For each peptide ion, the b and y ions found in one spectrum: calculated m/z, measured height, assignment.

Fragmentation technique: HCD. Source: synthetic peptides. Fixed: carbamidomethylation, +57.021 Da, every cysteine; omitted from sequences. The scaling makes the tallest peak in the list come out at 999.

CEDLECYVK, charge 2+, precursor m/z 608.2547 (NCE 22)
	m/z 147.113, h 280, id y1
	m/z 246.181, h 120, id y2
	m/z 290.081, h 609, id b2
	m/z 405.107, h 350, id b3
	m/z 409.245, h 90, id y3
	m/z 518.192, h 150, id b4
	m/z 569.275, h 310, id y4
	m/z 647.234, h 100, id b5
	m/z 698.318, h 460, id y5
	m/z 807.265, h 50, id b6
	m/z 811.402, h 260, id y6
	m/z 926.429, h 999, id y7
	m/z 970.328, h 60, id b7
	m/z 1055.471, h 100, id y8
	m/z 1069.396, h 100, id b8

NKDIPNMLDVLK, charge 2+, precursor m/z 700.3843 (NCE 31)
	m/z 147.113, h 90, id y1
	m/z 243.145, h 160, id b2
	m/z 260.197, h 80, id y2
	m/z 358.172, h 380, id b3
	m/z 359.265, h 70, id y3
	m/z 465.260, h 10, id y8++
	m/z 471.256, h 280, id b4
	m/z 474.292, h 80, id y4
	m/z 587.376, h 50, id y5
	m/z 643.363, h 70, id y11++
	m/z 682.352, h 10, id b6
	m/z 718.417, h 30, id y6
	m/z 813.392, h 10, id b7
	m/z 832.460, h 40, id y7
	m/z 926.476, h 10, id b8
	m/z 929.512, h 999, id y8
	m/z 1041.503, h 60, id b9
	m/z 1042.597, h 180, id y9
	m/z 1140.572, h 50, id b10
	m/z 1157.623, h 310, id y10
	m/z 1253.656, h 10, id b11

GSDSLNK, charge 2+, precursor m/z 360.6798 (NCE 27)
	m/z 145.061, h 410, id b2
	m/z 147.113, h 160, id y1
	m/z 260.088, h 20, id b3
	m/z 261.156, h 500, id y2
	m/z 288.653, h 10, id y5++
	m/z 332.169, h 50, id y6++
	m/z 347.120, h 30, id b4
	m/z 374.240, h 210, id y3
	m/z 461.272, h 739, id y4
	m/z 576.299, h 999, id y5
	m/z 663.331, h 30, id y6